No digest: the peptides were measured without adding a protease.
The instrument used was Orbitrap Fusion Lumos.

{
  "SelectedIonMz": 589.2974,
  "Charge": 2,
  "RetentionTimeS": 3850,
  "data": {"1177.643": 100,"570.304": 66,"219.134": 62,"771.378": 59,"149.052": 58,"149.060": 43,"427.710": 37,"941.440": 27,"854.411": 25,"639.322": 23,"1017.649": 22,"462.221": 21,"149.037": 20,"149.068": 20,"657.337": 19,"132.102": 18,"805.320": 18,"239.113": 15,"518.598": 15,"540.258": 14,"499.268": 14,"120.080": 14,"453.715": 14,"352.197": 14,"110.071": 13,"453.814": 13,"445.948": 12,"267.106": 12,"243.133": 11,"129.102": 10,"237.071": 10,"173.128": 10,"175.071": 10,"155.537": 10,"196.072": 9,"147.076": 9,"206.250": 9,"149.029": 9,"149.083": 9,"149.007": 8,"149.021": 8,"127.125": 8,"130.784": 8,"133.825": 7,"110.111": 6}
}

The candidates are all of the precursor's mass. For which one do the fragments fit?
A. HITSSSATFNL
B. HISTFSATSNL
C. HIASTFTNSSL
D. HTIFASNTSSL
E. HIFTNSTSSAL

HTIFASNTSSL, labeled D. For the b and y ions, the match counts are 2 for A, 1 for B, 3 for C, 8 for D and 2 for E.

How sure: 99%
What each peak is: imm(H) at 110.07 | imm(F) at 120.08 | y1 at 132.10 | internal SS-CO at 147.08 | internal SS at 175.07 | y2 at 219.13 | b2 at 239.11 | b3 at 352.20 | b8-H2O++ at 427.71 | b4 at 499.27 | b5 at 570.30 | b6-H2O at 639.32 | b6 at 657.34 | b7 at 771.38 | b8-H2O at 854.41 | b9-H2O at 941.44